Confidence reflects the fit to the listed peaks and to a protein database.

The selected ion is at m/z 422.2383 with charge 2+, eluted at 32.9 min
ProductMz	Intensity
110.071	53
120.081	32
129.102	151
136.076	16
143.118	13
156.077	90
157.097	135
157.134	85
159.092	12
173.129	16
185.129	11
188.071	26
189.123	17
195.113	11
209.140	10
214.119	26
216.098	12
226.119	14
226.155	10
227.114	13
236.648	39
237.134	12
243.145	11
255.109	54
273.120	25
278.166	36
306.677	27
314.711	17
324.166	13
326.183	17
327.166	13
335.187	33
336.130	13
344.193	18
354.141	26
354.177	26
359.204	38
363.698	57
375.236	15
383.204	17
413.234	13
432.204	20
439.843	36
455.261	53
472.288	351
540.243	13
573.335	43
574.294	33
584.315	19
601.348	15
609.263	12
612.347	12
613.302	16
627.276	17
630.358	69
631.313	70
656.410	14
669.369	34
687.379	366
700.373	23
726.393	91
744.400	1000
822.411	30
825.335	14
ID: VGGGTPSRL 99%
Mods: none
Elemental formula: C35H62N12O12
Calculated mass: 842.4610 Da
Error: +1.2 ppm
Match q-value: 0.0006
Precursor neutral mass: 842.462 Da
Order not fixed by the main ion series: S7-L9
Assigned peaks: 375.24 y3; 472.29 y4; 236.65 y4^2; 573.34 y5; 630.36 y6; 687.38 y7; 344.19 y7^2; 744.40 y8; 157.10 b2; 214.12 b3; 455.26 y4-NH3; 278.17 y5-H2O^2; 612.35 y6-H2O; 306.68 y6-H2O^2; 669.37 y7-H2O; 335.19 y7-H2O^2; 726.39 y8-H2O; 363.70 y8-H2O^2; 354.18 b5-H2O; 129.10 a2; 413.23 parent-H2O^2; 216.10 internal GGT; 273.12 internal GGGT

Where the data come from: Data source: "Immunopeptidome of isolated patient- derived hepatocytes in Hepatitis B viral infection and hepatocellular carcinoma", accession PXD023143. Taxon: Homo sapiens. Sample details: extract: HLA-I bound peptides (immunoprecipitation). There was no protease digestion in this experiment. For these measurements the instrument was Orbitrap Fusion Lumos and fragmentation was done by HCD.